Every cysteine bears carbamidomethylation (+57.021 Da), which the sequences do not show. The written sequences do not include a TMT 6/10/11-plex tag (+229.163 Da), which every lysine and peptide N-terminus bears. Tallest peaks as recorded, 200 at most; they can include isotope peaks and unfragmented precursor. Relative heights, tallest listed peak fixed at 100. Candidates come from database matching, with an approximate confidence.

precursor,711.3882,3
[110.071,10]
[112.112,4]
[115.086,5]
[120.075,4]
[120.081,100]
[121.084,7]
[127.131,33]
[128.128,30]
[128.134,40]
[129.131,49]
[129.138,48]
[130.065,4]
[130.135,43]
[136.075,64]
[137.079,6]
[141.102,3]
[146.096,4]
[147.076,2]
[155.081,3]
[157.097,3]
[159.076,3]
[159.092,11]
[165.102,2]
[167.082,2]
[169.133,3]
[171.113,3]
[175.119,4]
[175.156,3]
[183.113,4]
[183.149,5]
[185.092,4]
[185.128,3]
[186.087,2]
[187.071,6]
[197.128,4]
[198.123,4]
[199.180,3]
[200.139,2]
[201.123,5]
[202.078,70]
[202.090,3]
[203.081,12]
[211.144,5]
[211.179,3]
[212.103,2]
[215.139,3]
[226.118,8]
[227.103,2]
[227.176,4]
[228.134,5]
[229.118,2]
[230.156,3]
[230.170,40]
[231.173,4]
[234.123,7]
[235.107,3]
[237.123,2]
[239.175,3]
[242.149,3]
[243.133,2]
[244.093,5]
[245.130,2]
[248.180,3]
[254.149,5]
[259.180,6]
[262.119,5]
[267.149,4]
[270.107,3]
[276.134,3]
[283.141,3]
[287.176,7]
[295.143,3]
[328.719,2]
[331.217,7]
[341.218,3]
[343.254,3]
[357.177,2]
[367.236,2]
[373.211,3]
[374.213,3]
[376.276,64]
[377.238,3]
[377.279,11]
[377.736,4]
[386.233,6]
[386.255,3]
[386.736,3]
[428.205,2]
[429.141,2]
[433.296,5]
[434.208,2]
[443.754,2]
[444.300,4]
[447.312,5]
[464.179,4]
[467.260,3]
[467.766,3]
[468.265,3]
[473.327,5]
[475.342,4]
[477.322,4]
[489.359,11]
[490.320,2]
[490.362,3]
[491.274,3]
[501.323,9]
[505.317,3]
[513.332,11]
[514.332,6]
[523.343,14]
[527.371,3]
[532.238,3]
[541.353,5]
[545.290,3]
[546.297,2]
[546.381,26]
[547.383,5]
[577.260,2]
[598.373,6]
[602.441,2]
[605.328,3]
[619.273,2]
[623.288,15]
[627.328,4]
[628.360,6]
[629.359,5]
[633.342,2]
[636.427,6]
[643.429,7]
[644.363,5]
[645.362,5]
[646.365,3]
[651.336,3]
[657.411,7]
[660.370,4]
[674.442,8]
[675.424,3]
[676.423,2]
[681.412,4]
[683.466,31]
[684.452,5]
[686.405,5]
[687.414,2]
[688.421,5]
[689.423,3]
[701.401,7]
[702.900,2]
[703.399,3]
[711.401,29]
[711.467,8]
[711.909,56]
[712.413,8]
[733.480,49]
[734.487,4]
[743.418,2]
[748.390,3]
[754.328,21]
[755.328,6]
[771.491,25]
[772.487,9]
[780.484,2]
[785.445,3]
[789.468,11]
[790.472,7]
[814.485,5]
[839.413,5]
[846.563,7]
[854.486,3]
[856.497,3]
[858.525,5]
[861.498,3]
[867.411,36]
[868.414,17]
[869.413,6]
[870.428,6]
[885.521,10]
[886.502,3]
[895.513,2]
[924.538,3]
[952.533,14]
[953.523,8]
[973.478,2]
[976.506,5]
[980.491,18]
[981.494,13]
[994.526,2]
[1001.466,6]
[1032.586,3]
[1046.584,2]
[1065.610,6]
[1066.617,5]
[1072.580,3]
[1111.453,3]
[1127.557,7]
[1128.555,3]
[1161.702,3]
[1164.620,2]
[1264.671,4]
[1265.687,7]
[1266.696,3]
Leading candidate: DYDMLIFFSPQGIK (0.99)
Elemental formula: C95[13C]8H156N18[15N]2O26S
Calculated mass: 2131.1429 Da
Precursor mass error: -0.1 ppm
Matched intensity: 49%
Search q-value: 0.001
Precursor neutral mass: 2131.143 Da
Residues the ladder does not order: D1-D3
Peak labels: 120.081 [Imm-F], 121.084 [Imm-F iso1], 127.131 [reporter ion], 128.128 [reporter ion], 128.134 [reporter ion], 129.131 [reporter ion], 129.138 [reporter ion], 130.135 [reporter ion], 136.075 [Imm-Y], 137.079 [Imm-Y iso1], 157.097 [internal-SP-CO], 167.082 [internal-SP-H2O], 171.113 [internal-GI], 185.092 [internal-SP], 186.087 [internal-QG], 198.123 [internal-PQ-CO], 199.180 [internal-LI-CO], 226.118 [internal-PQ], 227.176 [internal-LI], 230.170 [cleaved tag], 231.173 [cleaved tag iso1], 235.107 [internal-FS], 245.130 [internal-ML], 267.149 [internal-FF-CO], 283.141 [internal-PQG], 295.143 [internal-FF], 376.276 [y1+], 377.279 [y1+ iso1], 377.736 [y5-NH3++], 489.359 [y2+], 490.362 [y2+ iso1], 546.381 [y3+], 547.383 [y3+ iso1], 623.288 [b3+], 657.411 [y4-NH3+], 674.442 [y4+], 754.328 [b4+], 755.328 [b4+ iso1], 771.491 [y5+], 839.413 [a5+], 858.525 [y6+], 867.411 [b5+], 868.414 [b5+ iso1], 869.413 [b5+ iso2], 980.491 [b6+], 981.494 [b6+ iso1], 1127.557 [b7+], 1128.555 [b7+ iso1]

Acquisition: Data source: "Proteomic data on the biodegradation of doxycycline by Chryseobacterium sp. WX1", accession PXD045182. The sample material stems from Chryseobacterium sp. P567. Recorded for this sample: strain: WX1; material: cells; time: 24 h; medium: doxycycline degradation medium. Cleavage enzyme: trypsin. Precursors were fragmented using HCD; instrument: Orbitrap Exploris 480.